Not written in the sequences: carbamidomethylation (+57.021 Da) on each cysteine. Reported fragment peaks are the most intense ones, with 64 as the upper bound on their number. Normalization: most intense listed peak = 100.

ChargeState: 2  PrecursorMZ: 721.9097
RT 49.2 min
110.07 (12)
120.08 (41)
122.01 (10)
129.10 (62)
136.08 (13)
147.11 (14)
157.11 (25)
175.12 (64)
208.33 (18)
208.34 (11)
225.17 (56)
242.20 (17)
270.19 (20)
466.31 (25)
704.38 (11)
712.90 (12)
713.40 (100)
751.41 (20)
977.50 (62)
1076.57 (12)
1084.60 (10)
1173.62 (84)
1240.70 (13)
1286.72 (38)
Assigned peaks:
mz,ion
120.08,F immonium
157.11,y1-H2O+
175.12,y1+
242.20,a2+
270.19,b2+
466.31,b4+
712.90,parent-H2O++
713.40,parent-NH3++
751.41,y7+
977.50,y9+
1076.57,y10+
1173.62,y11+
1286.72,y12+
What it could be:
#1 RLPVPESITGFAR: 0.99
Chemical formula: C65H107N19O18 | Monoisotopic mass: 1441.8041 Da | Error: +0.5 ppm | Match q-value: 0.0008 | From protein: CDGSH iron-sulfur domain-containing protein 2 (CISD2, Q8N5K1) | Residues: 20-32 | Protein's organism: Homo sapiens | Precursor neutral mass: 1441.805 Da | Order not shown by the fragments: P5-E6, S7-A12

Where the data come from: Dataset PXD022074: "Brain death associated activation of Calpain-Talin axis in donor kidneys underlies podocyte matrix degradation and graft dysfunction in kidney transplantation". Sample origin: Homo sapiens. The sample was digested using trypsin. MS used: Q Exactive HF.